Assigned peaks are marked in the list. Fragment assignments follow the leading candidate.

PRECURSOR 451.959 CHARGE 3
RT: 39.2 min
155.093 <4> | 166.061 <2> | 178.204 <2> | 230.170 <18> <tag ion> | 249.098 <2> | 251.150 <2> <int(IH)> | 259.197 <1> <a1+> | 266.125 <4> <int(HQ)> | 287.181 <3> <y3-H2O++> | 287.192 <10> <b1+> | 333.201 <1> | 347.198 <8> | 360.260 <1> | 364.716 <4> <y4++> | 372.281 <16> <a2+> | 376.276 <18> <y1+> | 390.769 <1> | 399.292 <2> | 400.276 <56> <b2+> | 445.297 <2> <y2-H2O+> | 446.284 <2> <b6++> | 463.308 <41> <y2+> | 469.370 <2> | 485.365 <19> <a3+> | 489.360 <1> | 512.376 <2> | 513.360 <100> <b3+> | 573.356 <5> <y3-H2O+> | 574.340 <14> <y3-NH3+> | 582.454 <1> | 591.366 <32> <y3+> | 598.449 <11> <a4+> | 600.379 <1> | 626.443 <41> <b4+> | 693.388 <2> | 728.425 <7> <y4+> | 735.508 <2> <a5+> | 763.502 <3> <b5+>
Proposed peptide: (+229.16)-GLLIHQSK(+229.16) - 0.99
Intensity explained: 92%; Bond coverage: 7 of 7; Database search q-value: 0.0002; Source protein: Phosphatidate phosphatase LPIN1 (Lpin1, Q91ZP3); Protein positions: 362-369; Observed mass: 1352.855 Da; Residues the ladder does not order: none

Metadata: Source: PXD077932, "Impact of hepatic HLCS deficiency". Organism: Mus musculus. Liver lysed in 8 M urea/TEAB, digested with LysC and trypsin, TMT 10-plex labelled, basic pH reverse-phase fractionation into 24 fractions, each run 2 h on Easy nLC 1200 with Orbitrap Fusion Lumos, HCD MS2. Sample details: run type: fraction series; material: liver; genotype: Hlcs floxed; time: 24 h fasted; tmt mix: eGFP-injected control and iCre-injected Hlcs liver knockout; fraction: 12. Protease: trypsin. Mass spectrometer: Orbitrap Fusion Lumos. Fragmentation method: HCD.